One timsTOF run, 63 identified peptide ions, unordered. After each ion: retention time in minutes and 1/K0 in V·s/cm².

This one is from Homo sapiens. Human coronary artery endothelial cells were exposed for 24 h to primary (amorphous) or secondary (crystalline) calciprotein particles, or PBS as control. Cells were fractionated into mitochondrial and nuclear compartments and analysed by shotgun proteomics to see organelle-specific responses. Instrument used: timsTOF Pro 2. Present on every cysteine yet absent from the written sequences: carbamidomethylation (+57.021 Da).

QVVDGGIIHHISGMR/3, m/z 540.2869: 22.5 min, 1/K0 0.846
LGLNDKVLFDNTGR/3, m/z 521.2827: 29.1 min, 1/K0 0.807
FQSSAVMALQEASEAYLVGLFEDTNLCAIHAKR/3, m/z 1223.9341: 52.9 min, 1/K0 1.256
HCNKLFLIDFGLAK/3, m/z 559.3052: 38.6 min, 1/K0 0.880
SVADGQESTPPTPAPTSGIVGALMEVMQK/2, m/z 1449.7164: 52.5 min, 1/K0 1.415
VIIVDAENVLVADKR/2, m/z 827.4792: 33.9 min, 1/K0 1.117
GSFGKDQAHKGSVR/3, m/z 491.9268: 6.5 min, 1/K0 0.802
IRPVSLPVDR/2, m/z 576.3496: 18.7 min, 1/K0 0.924
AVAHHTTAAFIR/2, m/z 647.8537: 8.6 min, 1/K0 0.971
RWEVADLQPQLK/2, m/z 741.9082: 28.9 min, 1/K0 1.013
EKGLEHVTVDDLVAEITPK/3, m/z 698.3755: 40.9 min, 1/K0 0.906
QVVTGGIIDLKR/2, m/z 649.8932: 22.7 min, 1/K0 1.019
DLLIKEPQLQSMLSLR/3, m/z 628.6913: 46.7 min, 1/K0 0.858
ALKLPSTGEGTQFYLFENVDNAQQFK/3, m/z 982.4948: 44.5 min, 1/K0 1.030
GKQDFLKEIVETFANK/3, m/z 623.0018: 44.7 min, 1/K0 0.852
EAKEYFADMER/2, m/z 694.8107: 16.5 min, 1/K0 0.971
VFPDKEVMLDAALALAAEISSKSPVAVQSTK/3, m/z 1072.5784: 52.4 min, 1/K0 1.271
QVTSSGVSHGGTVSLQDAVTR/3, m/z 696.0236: 18.9 min, 1/K0 0.880
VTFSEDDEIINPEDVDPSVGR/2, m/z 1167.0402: 40.7 min, 1/K0 1.250
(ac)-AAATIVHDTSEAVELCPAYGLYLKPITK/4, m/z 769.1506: 49.6 min, 1/K0 1.006
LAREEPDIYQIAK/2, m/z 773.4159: 21.6 min, 1/K0 1.043
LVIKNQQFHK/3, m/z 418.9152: 9.1 min, 1/K0 0.735
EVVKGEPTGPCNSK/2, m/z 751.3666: 8.3 min, 1/K0 0.994
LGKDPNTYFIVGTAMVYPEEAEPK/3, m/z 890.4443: 42.6 min, 1/K0 1.050
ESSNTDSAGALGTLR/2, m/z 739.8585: 17.7 min, 1/K0 0.992
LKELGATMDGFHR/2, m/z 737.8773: 17.3 min, 1/K0 1.065
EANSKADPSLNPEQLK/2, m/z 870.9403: 15.6 min, 1/K0 1.072
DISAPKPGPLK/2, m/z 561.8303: 15.5 min, 1/K0 0.903
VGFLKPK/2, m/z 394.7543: 10.6 min, 1/K0 0.780
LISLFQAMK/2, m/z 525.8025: 39.6 min, 1/K0 0.856
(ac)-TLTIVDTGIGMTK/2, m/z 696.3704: 46.0 min, 1/K0 1.014
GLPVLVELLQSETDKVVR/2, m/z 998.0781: 51.1 min, 1/K0 1.207
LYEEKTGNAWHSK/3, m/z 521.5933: 8.7 min, 1/K0 0.835
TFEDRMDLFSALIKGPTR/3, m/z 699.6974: 44.1 min, 1/K0 0.979
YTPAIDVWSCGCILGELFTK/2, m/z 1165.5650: 52.5 min, 1/K0 1.260
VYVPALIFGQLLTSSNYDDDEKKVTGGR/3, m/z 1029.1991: 50.1 min, 1/K0 1.142
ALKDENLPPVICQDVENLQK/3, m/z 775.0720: 36.5 min, 1/K0 0.918
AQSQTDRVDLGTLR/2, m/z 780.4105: 16.8 min, 1/K0 1.039
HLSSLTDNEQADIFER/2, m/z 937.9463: 26.5 min, 1/K0 1.117
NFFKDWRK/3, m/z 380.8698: 15.1 min, 1/K0 0.686
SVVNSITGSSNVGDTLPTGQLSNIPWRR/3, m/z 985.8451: 41.9 min, 1/K0 1.012
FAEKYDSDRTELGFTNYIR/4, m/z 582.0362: 30.1 min, 1/K0 0.857
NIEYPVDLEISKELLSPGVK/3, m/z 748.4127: 46.1 min, 1/K0 1.019
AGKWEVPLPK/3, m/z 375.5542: 23.0 min, 1/K0 0.746
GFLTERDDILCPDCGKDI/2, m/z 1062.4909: 35.7 min, 1/K0 1.198
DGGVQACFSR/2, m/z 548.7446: 14.4 min, 1/K0 0.836
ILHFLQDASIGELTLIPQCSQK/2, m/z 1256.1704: 47.6 min, 1/K0 1.329
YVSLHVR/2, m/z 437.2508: 10.9 min, 1/K0 0.803
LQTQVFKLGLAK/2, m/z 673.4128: 27.8 min, 1/K0 1.014
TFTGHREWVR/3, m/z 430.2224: 9.3 min, 1/K0 0.748
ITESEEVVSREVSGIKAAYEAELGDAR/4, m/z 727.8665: 42.3 min, 1/K0 0.970
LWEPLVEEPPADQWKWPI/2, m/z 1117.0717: 52.2 min, 1/K0 1.232
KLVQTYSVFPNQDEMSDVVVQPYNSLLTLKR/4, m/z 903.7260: 46.6 min, 1/K0 1.058
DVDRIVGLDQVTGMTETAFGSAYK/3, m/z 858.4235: 46.6 min, 1/K0 1.068
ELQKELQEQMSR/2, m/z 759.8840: 16.3 min, 1/K0 1.043
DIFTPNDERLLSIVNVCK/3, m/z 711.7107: 46.3 min, 1/K0 0.957
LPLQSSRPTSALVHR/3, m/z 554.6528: 15.8 min, 1/K0 0.856
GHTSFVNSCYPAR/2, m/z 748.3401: 12.2 min, 1/K0 0.995
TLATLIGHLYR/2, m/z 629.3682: 35.0 min, 1/K0 0.991
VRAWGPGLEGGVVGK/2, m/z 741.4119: 22.5 min, 1/K0 1.035
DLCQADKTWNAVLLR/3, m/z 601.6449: 36.7 min, 1/K0 0.870
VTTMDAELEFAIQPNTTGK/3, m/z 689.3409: 40.2 min, 1/K0 0.944
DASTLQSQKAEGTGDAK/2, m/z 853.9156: 8.0 min, 1/K0 1.096